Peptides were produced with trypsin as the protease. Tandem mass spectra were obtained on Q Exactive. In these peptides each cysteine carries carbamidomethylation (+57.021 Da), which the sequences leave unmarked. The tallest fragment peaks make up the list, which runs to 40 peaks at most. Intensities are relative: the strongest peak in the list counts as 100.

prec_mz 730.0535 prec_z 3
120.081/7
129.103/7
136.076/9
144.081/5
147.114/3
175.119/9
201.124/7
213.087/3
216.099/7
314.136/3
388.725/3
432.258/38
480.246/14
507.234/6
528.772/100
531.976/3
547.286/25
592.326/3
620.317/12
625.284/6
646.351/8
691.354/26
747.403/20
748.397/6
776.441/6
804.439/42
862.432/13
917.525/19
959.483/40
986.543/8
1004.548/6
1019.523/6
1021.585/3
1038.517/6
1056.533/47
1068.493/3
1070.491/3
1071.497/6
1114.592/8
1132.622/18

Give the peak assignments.
y1 175.119; internal-LS 201.124; internal-PD 213.087; internal-SQ 216.099; internal-PDT 314.136; y4 432.258; y9(2+) 480.246; b6 507.234; y10(2+) 528.772; y5 547.286; a7 592.326; b7 620.317; internal-PPDTVN[Deamidated] 625.284; y6 646.351; b8 691.354; y7 747.403; a9 776.441; b9 804.439; y8 862.432; b10 917.525; y9 959.483; b11-H2O 986.543; b11 1004.548; y10-H2O 1038.517; y10 1056.533; b12 1132.622

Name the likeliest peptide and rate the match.
GGGPTHLAILSQPPDTVN[Deamidated]GSLR
Confidence: 99%

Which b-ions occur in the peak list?
b6, b7, b8, b9, b10, b11 and b12.